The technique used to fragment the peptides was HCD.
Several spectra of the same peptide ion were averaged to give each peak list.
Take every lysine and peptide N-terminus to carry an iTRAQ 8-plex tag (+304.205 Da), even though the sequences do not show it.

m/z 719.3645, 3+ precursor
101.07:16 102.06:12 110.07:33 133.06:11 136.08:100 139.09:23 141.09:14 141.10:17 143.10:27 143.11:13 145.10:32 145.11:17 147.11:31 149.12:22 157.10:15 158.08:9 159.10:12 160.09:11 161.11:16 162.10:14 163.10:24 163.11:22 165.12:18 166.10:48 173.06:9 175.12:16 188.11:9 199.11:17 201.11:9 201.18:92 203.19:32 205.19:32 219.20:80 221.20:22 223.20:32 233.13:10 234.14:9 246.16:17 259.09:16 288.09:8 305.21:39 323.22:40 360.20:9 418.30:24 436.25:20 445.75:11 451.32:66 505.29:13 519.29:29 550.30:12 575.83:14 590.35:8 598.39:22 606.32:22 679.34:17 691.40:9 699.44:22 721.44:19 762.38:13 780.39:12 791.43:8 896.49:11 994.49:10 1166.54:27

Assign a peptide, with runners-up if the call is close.
MNETVDGDYQTFK
Certainty: almost certain, 99%
Other possibilities: none found

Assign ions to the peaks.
[(136.08, "imm Y"), (451.32, "y1"), (305.21, "intact tag"), (1166.54, "b8"), (598.39, "y2"), (699.44, "y3"), (436.25, "b1"), (679.34, "b3"), (101.07, "imm Q"), (762.38, "b4-H2O"), (780.39, "b4"), (550.30, "b2"), (102.06, "imm E"), (994.49, "b6"), (288.09, "int DGD")]